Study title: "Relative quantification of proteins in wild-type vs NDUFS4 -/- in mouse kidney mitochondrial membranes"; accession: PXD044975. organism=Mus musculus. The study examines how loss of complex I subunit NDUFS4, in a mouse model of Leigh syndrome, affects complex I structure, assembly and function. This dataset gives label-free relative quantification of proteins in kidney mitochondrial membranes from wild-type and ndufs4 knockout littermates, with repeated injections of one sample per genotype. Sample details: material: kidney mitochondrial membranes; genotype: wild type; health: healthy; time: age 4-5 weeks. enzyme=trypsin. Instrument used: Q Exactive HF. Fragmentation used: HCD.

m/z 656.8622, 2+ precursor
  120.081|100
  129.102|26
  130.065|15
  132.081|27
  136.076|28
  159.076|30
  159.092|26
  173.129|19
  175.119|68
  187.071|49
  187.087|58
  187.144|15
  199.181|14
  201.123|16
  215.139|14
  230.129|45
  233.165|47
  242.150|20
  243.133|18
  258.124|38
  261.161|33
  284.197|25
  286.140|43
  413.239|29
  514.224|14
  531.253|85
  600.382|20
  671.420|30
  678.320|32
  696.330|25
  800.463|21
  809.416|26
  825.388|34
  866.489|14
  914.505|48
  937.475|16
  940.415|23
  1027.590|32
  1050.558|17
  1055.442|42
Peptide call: DAVLNEAAQILR 0.99
Formula: C56H97N17O19
Monoisotopic mass: 1311.7147 Da
Bonds covered: 7 of 11
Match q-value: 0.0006
Measured neutral mass: 1311.710 Da
Stretches of unproven order: D1-A2, A8-L11
Labelled peaks: 175.119 is y1 | 600.382 is y5 | 671.420 is y6 | 800.463 is y7 | 914.505 is y8 | 1027.590 is y9 | 187.071 is b2 | 286.140 is b3 | 159.076 is a2 | 284.197 is internal AVL